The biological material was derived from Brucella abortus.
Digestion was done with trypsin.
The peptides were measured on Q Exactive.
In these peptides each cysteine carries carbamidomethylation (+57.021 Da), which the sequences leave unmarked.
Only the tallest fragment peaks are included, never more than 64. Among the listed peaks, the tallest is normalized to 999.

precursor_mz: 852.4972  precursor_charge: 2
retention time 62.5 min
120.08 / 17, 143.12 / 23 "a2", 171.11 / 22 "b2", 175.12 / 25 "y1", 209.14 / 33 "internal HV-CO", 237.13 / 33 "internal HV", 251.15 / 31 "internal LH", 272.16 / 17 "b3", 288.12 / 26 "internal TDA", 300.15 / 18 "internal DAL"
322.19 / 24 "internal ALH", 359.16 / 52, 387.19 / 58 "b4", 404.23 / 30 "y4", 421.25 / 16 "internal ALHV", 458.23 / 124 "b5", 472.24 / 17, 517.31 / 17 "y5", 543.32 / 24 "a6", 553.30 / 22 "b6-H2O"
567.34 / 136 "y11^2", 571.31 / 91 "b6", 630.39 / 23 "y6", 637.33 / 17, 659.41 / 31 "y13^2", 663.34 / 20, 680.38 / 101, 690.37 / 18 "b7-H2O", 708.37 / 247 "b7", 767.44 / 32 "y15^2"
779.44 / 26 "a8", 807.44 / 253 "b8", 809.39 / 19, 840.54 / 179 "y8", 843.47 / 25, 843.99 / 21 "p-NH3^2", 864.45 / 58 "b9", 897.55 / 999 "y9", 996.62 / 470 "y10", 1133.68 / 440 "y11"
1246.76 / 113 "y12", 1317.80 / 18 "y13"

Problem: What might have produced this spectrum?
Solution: AVTDALHVGPILLGATR
Conf.: confident, 99%
Competing matches: none in contention

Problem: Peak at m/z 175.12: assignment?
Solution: The ion y1 gives the peak at m/z 175.12; it corresponds to the last residue (R), charge 1+.

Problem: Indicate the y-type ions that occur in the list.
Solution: y1, y4, y5, y6, y8, y9, y10, y11, y12, y13 and y15.

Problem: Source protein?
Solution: MaeB, NADP-dependent malic enzyme (maeB, Q57DB2), residues 722 to 738.